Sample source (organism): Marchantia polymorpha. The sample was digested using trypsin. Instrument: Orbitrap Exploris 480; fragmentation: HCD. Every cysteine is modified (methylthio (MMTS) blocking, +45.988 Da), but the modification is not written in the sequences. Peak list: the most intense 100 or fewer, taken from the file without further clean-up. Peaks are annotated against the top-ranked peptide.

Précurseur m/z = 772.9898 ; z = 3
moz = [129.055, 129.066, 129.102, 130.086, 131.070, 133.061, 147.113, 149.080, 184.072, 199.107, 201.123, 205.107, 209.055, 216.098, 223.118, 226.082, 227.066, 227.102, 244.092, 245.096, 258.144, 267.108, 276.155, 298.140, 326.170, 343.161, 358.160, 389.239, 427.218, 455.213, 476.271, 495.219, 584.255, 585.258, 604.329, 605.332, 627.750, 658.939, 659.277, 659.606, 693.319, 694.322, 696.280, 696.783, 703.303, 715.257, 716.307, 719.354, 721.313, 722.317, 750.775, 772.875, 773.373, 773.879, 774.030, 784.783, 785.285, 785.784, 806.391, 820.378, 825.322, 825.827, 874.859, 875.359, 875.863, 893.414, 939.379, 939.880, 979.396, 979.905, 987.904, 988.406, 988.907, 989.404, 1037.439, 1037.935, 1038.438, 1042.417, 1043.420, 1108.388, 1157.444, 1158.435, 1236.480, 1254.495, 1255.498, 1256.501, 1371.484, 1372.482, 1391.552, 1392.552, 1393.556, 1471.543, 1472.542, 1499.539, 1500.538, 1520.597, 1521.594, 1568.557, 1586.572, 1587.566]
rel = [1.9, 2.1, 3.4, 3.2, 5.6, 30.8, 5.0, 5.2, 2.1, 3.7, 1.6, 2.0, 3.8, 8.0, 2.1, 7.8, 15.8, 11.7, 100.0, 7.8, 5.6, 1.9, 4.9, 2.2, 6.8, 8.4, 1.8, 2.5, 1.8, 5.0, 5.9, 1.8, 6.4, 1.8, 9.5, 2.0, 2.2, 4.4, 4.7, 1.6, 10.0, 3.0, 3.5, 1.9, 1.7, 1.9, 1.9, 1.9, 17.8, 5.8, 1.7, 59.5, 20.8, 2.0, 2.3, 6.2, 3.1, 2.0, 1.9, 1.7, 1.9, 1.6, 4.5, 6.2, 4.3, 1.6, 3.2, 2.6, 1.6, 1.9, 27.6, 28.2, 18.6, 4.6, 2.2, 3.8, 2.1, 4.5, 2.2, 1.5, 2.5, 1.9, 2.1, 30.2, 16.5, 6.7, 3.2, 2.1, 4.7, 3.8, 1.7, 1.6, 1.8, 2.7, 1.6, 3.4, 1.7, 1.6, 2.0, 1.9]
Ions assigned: 147.11 -> y1 | 276.16 -> y2 | 389.24 -> y3 | 476.27 -> y4 | 604.33 -> y6 | 719.35 -> y7 | 806.39 -> y8 | 893.41 -> y9 | 1042.42 -> y10 | 1157.44 -> y11 | 1254.50 -> y12 | 627.75 -> y12(2+) | 1391.55 -> y13 | 696.28 -> y13(2+) | 1520.60 -> y14 | 825.32 -> y15(2+) | 874.86 -> y16(2+) | 939.38 -> y17(2+) | 987.90 -> y18(2+) | 658.94 -> y18(3+) | 1037.44 -> y19(2+) | 244.09 -> b2 | 343.16 -> b3 | 129.10 -> y1-H2O | 130.09 -> y1-NH3 | 258.14 -> y2-H2O | 1236.48 -> y12-H2O | 226.08 -> b2-H2O | 227.07 -> b2-NH3 | 216.10 -> a2 | 129.07 -> int GA | 199.11 -> int PE-CO | 201.12 -> int SL | 227.10 -> int PE | 267.11 -> int EH | 326.17 -> int VPE | 358.16 -> int EVE | 455.21 -> int PEVE | 495.22 -> int VEEH | 584.26 -> int PEVEE | 721.31 -> int PEVEEH | 245.10 -> b2 iso1 | 585.26 -> int PEVEE iso1 | 605.33 -> y6 iso1 | 659.28 -> y18(3+) iso1 | 659.61 -> y18(3+) iso2 | 696.78 -> y13(2+) iso1 | 722.32 -> int PEVEEH iso1 | 825.83 -> y15(2+) iso1 | 875.36 -> y16(2+) iso1 | 875.86 -> y16(2+) iso2 | 939.88 -> y17(2+) iso1 | 988.41 -> y18(2+) iso1 | 988.91 -> y18(2+) iso2 | 989.40 -> y18(2+) iso3 | 1037.94 -> y19(2+) iso1 | 1038.44 -> y19(2+) iso2 | 1043.42 -> y10 iso1 | 1255.50 -> y12 iso1 | 1256.50 -> y12 iso2 | 1392.55 -> y13 iso1 | 1393.56 -> y13 iso2 | 1521.59 -> y14 iso1
Suggested sequence: DQVPEVEEHPDCSSDGASLEK (confidence 99%)
Formula: C93H145N25O40S2 | Calculated monoisotopic mass: 2315.9522 Da | Precursor mass error: -2.0 ppm | Share of listed intensity explained: 70% | Bond coverage: 18 of 20